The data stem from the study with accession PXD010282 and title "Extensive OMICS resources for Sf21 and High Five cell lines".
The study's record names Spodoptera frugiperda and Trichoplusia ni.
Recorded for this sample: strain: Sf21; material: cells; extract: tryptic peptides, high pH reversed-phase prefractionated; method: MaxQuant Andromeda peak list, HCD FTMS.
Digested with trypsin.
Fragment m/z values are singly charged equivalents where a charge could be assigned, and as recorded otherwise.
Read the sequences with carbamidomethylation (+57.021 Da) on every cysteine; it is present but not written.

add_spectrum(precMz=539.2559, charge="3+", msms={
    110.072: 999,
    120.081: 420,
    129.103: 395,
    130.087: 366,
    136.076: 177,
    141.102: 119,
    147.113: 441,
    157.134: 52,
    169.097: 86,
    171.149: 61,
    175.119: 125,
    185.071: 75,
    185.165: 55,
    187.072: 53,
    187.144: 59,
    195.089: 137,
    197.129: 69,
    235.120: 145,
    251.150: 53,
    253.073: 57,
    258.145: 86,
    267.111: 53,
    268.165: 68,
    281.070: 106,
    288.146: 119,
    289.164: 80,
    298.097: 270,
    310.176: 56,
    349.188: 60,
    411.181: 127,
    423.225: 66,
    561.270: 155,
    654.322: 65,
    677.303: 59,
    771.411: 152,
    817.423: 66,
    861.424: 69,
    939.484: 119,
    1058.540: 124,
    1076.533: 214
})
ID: CHLATSEFSHEAVK, 0.80
Measured neutral mass: 1614.746 Da
Annotation: y1+ (147.113), y7+ (817.423), b2+ (298.097), b3+ (411.181), y1-H2O+ (129.103), y1-NH3+ (130.087), int(HL) (251.150), int(HE) (267.111), immonium H (110.072), immonium F (120.081)